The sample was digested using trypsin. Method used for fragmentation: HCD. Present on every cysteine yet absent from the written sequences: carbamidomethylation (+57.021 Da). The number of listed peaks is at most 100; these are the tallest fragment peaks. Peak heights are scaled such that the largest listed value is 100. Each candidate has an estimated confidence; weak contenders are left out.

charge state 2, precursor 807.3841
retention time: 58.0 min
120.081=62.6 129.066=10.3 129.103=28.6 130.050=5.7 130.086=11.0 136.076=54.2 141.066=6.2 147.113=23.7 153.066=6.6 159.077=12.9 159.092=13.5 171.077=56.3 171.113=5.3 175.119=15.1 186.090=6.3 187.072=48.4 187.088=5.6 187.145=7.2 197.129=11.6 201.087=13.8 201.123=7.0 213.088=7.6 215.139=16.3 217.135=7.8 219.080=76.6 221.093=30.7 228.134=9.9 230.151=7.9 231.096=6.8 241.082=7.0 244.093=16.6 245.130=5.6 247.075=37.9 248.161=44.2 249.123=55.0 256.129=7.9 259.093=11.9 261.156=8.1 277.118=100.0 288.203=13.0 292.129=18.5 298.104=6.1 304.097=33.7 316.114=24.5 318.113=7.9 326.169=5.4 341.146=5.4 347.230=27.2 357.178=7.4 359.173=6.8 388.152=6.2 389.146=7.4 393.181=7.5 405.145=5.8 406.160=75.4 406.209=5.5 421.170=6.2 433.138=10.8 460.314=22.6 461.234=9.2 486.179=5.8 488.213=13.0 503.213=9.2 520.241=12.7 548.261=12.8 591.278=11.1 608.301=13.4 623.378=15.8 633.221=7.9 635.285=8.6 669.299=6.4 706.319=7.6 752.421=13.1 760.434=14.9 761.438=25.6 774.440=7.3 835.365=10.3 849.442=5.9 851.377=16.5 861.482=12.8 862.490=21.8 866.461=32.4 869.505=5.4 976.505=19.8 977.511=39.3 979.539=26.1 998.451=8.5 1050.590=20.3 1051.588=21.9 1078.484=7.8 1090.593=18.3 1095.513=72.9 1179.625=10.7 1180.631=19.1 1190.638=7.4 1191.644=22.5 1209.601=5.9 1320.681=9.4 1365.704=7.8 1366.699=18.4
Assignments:
y1 147.113
y2 261.156
y4 461.234
y5 608.301
y7 851.377
y8 998.451
y9 1095.513
y9++ 548.261
b2 277.118
b3 406.160
y1-H2O 129.103
y1-NH3 130.086
y5-NH3 591.278
y9-NH3 1078.484
b3-H2O 388.152
a2 249.123
int(PFN) 359.173
int(PFNE) 488.213
int(PFNEF) 635.285
int(PFNEFA) 706.319
F immonium 120.081
Proposed peptide: FEEIPFNEFAENK
Estimated probability: 90%
PTMs: none
Calculated monoisotopic mass: 1612.7409 Da
Precursor error: +7.9 ppm
Matched intensity: 31%
Backbone bonds with an ion: 9 of 12
Measured neutral mass: 1612.754 Da
Residues whose order the peaks leave open: F1-E2, N7-E8, A10-E11